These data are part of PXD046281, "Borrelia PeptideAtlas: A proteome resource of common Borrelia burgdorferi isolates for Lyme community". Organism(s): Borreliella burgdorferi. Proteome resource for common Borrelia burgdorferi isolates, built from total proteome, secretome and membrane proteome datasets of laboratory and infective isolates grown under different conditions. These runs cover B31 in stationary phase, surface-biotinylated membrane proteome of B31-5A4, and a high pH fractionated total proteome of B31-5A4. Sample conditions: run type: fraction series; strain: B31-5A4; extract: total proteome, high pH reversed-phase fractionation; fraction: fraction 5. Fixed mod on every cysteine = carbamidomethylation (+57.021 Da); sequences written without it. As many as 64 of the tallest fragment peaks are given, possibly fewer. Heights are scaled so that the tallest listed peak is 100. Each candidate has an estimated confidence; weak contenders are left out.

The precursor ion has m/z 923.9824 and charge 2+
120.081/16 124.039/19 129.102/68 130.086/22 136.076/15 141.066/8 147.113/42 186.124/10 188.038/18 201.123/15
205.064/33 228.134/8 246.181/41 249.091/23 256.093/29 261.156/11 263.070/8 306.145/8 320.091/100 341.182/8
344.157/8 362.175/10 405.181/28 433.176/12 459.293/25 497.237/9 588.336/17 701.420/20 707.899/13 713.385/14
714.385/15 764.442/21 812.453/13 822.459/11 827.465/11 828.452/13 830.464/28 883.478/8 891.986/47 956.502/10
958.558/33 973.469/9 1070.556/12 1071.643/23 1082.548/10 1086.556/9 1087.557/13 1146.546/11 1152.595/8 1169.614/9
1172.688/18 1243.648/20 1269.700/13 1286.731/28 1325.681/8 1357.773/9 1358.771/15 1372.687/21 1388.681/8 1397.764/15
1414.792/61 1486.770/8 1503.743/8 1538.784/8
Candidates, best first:
* GM[Oxidation]DIGANTLKEIENVVK	firm
PTMs: oxidation on M2
Theoretical neutral mass: 1845.9506 Da
Neutral mass: 1845.950 Da
Stretches of unproven order: G1-M2, N14-V15
Interpreted peaks: y1 +K (147.113), y2 +V (246.181), y4 +NV (459.293), y5 +E (588.336), y6 +I (701.420), y7 +E (830.464), y8 +K (958.558), y9 +L (1071.643), y10 +T (1172.688), y11 +N (1286.731), y12 +A (1357.773), y13 +G (1414.792), y13²⁺ (707.899), y14²⁺ +I (764.442), b2 +GM[Oxidation] (205.064), b3 +D (320.091), b4 +I (433.176), b11 (1146.546), b13 +IE (1388.681), y1-H2O (129.102), y1-NH3 (130.086), y7-H2O (812.453), y11-NH3 (1269.700), y13-NH3 (1397.764), b2-CH4SO (141.066), b3-CH4SO (256.093), b6-CH4SO (497.237), b11-CH4SO (1082.548), a4 (405.181), prec-CH4SO²⁺ (891.986), int. M[Oxidation]D (263.070), int. GANT (344.157)